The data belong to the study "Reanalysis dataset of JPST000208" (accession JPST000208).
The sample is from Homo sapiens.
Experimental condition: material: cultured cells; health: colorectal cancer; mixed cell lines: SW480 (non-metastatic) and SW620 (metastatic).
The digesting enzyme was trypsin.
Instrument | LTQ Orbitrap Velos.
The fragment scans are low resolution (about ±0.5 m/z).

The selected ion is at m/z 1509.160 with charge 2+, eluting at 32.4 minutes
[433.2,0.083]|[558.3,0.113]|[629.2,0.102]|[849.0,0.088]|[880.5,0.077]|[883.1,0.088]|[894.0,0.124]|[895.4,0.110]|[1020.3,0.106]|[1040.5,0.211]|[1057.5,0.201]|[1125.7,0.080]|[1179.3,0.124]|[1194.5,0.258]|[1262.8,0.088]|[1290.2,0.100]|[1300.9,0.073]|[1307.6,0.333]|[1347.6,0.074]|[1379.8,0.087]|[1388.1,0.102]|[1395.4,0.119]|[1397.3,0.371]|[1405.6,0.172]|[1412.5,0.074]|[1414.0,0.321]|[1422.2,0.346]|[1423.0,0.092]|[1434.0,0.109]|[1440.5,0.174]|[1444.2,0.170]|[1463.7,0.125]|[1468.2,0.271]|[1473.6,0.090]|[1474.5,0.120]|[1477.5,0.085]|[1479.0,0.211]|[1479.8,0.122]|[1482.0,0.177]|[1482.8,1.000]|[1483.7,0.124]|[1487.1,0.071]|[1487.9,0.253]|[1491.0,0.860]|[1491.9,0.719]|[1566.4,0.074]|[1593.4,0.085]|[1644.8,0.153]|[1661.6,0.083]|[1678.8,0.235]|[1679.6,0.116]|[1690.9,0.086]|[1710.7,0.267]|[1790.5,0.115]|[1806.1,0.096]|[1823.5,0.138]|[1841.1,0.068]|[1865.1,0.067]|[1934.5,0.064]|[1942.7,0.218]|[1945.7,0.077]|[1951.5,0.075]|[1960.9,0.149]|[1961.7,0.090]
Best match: HSSYTC[Carbamidomethyl]IC[Carbamidomethyl]GSGENSAVLHYGHAGAPNDR
Posterior probability: 90%
Formula: C124H185N41O44S2
Theoretical neutral mass: 3016.2941 Da
Backbone bonds with an ion: 7 of 27
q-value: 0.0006
Order not shown by the fragments: H1-S2, S3-E12, N13-V16, Y19-A22, G23-D27
Fragment ions: y(6) at 629.2; y(10) at 1057.5; y(11) at 1194.5; y(12) at 1307.6; y(16) at 1678.8; y(26)++ at 1397.3; b(16) at 1710.7; b(18) at 1960.9; b(27)++ at 1422.2; y(10)-NH3 at 1040.5; y(17)-H2O++ at 895.4; y(26)-H2O++ at 1388.1; b(5)-H2O at 558.3; b(18)-H2O at 1942.7; b(18) 13C at 1961.7